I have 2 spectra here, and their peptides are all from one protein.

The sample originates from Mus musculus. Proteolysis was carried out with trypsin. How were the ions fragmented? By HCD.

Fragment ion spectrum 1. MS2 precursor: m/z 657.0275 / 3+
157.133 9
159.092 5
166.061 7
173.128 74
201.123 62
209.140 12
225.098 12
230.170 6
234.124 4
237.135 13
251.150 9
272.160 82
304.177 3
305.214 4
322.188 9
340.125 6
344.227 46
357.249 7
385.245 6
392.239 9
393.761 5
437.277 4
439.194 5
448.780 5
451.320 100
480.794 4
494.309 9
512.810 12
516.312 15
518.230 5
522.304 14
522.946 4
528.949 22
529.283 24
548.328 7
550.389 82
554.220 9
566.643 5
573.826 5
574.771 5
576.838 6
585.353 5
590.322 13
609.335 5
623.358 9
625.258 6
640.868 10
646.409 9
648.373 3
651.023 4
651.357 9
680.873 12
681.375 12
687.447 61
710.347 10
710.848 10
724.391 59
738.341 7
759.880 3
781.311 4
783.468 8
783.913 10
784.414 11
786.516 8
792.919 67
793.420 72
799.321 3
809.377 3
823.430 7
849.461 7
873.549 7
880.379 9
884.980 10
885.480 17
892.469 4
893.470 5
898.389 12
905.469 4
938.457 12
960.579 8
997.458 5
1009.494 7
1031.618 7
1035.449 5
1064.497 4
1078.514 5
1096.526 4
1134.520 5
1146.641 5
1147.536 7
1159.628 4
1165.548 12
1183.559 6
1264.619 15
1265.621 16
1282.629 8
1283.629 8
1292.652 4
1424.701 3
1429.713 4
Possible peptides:
- TVAIHSDVDASSVHVK(tmtpro), probability 99%
Identified fragments:
| m/z | ion |
|---|---|
| 451.320 | y1 |
| 550.389 | y2 |
| 272.160 | b3 |
| 173.128 | a2 |
| 793.420 | y12++ iso1 |
| 792.919 | y12++ |
| 201.123 | b2 |
| 687.447 | y3 |
| 724.391 | y11++ |
| 344.227 | y3++ |
| 885.480 | y14++ iso1 |
| 1265.621 | b13-H2O iso1 |
| 1264.619 | b13-H2O |
| 516.312 | y7++ |
| 522.304 | b5 |
| 237.135 | int. VH |
| 590.322 | y14+++ |
| 225.098 | int. HS |
| 1165.548 | b12-H2O |
| 681.375 | y10++ iso1 |
| 938.457 | b9 |
| 680.873 | y10++ |
| 209.140 | int. VH-CO |
| 784.414 | y12-H2O++ iso1 |
| 710.848 | b14++ iso1 |
| 884.980 | y14++ |
| 710.347 | b14++ |
| 783.913 | y12-H2O++ |
| 322.188 | int. AIH |
| 494.309 | a5 |
| 623.358 | y9++ |
| 251.150 | int. IH |
| 651.357 | precursor-NH3+++ |
| 786.516 | y4 |
| 1283.629 | b13 iso1 |
| 1282.629 | b13 |
| 960.579 | y6 |
| 357.249 | a4 |
| 849.461 | y13++ |
| 823.430 | b8 |
| 873.549 | y5 |
| 1009.494 | b10 |
| 1031.618 | y7 |
| 340.125 | int. HSD |
| 385.245 | b4 |
| 1183.559 | b12 |
| 439.194 | int. HSDV |
| 1078.514 | b11-H2O |
| 566.643 | y13+++ |
| 393.761 | y4++ |
| 1146.641 | y8 |
| 573.826 | y8++ |
| 609.335 | b6 |
| 651.023 | precursor-H2O+++ |
| 1096.526 | b11 |
| 305.214 | whole tag |
| 480.794 | y6++ |
| 437.277 | y5++ |
| 759.880 | b15++ |

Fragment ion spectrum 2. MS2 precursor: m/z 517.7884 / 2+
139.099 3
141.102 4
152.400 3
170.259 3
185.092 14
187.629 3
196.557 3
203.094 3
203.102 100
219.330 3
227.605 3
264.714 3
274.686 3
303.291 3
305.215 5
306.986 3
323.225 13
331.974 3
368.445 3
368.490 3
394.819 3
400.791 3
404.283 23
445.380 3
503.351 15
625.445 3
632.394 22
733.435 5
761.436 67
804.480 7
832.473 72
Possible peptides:
- (tmtpro)-VVEEAPS, probability 95%
Identified fragments:
| m/z | ion |
|---|---|
| 203.102 | y2 |
| 832.473 | b5 |
| 761.436 | b4 |
| 404.283 | b1 |
| 632.394 | b3 |
| 503.351 | b2 |
| 185.092 | y2-H2O |
| 804.480 | a5 |
| 305.215 | whole tag |

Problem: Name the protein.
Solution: Propionyl-CoA carboxylase alpha chain, mitochondrial (Pcca, Q91ZA3).

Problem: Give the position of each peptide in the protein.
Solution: TVAIHSDVDASSVHVK (85-100), VVEEAPS (295-301).

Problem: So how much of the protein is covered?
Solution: covered=23; length=724 residues; coverage=3%